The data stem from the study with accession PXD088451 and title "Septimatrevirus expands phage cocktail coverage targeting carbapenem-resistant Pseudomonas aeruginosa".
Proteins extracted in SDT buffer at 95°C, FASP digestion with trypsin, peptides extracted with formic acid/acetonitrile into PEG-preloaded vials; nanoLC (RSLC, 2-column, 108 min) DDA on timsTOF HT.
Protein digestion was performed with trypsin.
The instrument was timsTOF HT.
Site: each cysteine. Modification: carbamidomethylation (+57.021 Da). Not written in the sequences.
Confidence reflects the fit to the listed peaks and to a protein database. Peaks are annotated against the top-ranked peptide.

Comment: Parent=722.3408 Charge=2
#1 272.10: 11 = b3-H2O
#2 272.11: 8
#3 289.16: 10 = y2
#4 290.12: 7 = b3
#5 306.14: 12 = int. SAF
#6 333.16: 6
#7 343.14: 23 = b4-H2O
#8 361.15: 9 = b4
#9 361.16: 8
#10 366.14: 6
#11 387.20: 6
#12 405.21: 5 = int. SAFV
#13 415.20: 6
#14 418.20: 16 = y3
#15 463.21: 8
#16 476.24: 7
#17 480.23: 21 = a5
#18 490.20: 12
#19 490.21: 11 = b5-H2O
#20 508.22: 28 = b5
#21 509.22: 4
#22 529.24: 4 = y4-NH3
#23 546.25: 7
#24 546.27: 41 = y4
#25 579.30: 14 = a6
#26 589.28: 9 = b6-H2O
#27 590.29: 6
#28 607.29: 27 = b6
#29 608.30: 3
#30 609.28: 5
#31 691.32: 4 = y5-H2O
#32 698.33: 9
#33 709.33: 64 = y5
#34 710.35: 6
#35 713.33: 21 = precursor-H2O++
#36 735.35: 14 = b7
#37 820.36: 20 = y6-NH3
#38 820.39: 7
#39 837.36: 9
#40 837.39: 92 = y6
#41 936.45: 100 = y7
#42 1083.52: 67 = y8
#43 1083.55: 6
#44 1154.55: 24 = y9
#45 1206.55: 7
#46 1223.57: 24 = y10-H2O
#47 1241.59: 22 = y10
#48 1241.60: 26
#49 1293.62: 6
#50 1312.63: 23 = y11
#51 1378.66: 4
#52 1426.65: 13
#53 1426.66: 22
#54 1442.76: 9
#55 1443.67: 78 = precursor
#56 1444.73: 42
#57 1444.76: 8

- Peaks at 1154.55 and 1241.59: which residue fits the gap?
  The peaks are 87.04 apart, matching serine (S) with residue mass 87.03.

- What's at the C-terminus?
  Arginine, R.

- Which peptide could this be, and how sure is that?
  MASAFVQYQENR, probability 99%

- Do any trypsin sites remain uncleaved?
  No missed sites.